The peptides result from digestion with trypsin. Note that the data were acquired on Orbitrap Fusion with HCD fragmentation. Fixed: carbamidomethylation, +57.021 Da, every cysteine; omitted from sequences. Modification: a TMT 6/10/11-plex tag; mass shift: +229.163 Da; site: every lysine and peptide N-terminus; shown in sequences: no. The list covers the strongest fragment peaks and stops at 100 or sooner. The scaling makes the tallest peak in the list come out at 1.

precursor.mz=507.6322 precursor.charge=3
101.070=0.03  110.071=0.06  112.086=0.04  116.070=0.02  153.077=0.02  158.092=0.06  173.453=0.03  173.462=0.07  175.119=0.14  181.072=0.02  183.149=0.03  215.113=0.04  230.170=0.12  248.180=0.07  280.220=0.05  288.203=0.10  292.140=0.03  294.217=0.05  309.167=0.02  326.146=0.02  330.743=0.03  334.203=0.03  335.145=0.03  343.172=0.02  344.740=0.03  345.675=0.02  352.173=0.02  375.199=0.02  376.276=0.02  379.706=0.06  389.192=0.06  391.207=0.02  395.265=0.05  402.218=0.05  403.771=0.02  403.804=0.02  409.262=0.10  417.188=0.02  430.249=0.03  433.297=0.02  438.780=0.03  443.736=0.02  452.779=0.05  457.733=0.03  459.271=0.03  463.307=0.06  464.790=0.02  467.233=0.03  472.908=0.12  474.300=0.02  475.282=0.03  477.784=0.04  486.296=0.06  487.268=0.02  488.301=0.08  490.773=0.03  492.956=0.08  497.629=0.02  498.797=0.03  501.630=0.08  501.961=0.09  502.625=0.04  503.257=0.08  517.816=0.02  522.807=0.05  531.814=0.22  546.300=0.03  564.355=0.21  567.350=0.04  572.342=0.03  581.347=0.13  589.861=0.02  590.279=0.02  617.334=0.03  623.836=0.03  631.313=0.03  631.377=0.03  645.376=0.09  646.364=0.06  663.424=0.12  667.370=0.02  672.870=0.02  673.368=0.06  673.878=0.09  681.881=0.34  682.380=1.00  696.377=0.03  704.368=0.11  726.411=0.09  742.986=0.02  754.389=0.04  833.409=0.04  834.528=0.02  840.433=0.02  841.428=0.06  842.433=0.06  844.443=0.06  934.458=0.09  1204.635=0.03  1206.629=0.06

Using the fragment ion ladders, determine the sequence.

Precursor record: m/z 507.6322 | charge 3+ | neutral mass 1519.875 Da.

y series from the C-terminal end, starting value H2O + H+ (19.018):
y1 175.119: +156.101 = R
y? 459.271: +284.152 = a mass that would fit Q + R
y? 546.300: +87.029 = S
y? 617.334: +71.034 = A
y? 704.368: +87.034 = S
y? 833.409: +129.041 = E
y? 934.458: +101.049 = T
From the last y ion to the whole peptide (MH+): 586.42 = K(+229.16) with the terminal +229.16

These steps get as far as KTESAS[284.152 Da]R, leaving the gaps open.

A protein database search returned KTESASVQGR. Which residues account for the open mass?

- VQG: calculated 284.148, observed 284.152
The whole peptide comes to 1519.872 Da, against 1519.875 measured.

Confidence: 0.99
Annotation: b6++ = 531.814, y1 = 175.119, b7++ = 581.347, whole tag = 230.170, y7 = 704.368, b3++ = 409.262, b8++ = 645.376, prec-NH3+++ = 501.961, y9 = 934.458, prec-H2O+++ = 501.630, b5++ = 488.301, y1-NH3 = 158.092, b1++ = 294.217, b4++ = 452.779, b6-H2O++ = 522.807, immonium R-NH3 = 112.086, y8 = 833.409, y2-NH3 = 215.113, y6 = 617.334, y5 = 546.300, b7-H2O++ = 572.342, b2++ = 344.740, y4 = 459.271, immonium Q = 101.070, y3-NH3 = 343.172